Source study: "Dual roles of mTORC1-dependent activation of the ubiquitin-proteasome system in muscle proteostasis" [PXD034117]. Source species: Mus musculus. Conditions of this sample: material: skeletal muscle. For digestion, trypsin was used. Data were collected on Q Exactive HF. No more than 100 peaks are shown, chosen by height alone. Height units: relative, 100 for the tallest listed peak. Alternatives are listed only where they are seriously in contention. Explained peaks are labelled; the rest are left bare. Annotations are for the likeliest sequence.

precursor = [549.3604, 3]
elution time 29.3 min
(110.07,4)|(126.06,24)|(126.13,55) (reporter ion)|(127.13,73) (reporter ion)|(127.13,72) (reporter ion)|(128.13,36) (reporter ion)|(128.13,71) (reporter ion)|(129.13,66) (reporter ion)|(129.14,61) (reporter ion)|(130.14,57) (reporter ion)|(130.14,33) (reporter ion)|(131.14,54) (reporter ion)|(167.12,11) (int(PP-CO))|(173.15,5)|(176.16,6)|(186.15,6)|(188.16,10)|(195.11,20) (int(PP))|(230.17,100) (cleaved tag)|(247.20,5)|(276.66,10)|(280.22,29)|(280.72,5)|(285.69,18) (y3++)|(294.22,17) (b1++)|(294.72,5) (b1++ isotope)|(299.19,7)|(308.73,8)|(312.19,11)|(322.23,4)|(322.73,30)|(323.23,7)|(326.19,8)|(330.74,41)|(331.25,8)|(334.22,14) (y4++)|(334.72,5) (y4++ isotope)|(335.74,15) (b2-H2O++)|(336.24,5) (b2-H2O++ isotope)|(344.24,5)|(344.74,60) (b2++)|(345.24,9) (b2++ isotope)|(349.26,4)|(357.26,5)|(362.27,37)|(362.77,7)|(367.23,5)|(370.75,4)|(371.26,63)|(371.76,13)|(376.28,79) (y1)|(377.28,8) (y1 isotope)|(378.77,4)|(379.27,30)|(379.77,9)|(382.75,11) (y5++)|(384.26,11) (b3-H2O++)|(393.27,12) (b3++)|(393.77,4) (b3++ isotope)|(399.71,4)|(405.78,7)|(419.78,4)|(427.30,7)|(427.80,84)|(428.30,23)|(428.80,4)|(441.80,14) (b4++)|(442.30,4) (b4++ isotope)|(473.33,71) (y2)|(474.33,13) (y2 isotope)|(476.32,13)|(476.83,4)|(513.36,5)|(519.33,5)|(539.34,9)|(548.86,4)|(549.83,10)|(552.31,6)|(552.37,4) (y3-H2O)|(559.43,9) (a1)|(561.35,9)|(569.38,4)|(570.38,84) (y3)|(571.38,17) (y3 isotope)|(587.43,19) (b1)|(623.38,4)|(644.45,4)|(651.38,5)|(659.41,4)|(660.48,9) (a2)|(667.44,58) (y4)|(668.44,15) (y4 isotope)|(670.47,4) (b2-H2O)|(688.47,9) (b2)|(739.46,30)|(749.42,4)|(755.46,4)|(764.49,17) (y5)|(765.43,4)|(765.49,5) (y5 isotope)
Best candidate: (tmt)-K(tmt)TPPPPPPK(tmt) - 0.99
Bonds covered: 8 of 8; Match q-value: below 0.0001; Precursor neutral mass: 1645.059 Da